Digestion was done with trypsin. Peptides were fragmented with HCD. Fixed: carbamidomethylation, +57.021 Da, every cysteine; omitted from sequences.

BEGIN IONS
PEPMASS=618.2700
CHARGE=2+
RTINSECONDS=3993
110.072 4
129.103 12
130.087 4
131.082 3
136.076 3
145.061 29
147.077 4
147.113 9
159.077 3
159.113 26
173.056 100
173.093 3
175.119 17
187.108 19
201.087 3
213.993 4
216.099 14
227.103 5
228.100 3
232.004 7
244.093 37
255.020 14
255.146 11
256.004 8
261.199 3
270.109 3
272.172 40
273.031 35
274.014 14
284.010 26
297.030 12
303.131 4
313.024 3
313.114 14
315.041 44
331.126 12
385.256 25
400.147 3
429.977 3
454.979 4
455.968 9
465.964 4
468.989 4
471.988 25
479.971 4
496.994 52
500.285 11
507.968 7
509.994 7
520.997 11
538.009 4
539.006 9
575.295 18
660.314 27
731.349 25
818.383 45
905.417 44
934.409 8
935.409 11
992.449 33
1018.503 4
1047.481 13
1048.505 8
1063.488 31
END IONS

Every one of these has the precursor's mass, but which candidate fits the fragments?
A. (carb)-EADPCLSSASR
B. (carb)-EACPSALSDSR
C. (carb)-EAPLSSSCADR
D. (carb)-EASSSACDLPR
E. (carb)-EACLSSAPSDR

Answer D: (carb)-EASSSACDLPR. b and y ions with a match: 5 for A, 5 for B, 5 for C, 13 for D and 5 for E.

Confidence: high, 99%
Fragment annotation:
173.06 → b1
818.38 → y7
905.42 → y8
272.17 → y2
244.09 → b2
992.45 → y9
1063.49 → y10
145.06 → a1
660.31 → y5
731.35 → y6
385.26 → y3
175.12 → y1
313.11 → b3-H2O
216.10 → a2
331.13 → b3
255.15 → y2-NH3
500.29 → y4
303.13 → a3
159.08 → AS internal
400.15 → b4-H2O
131.08 → AS-CO internal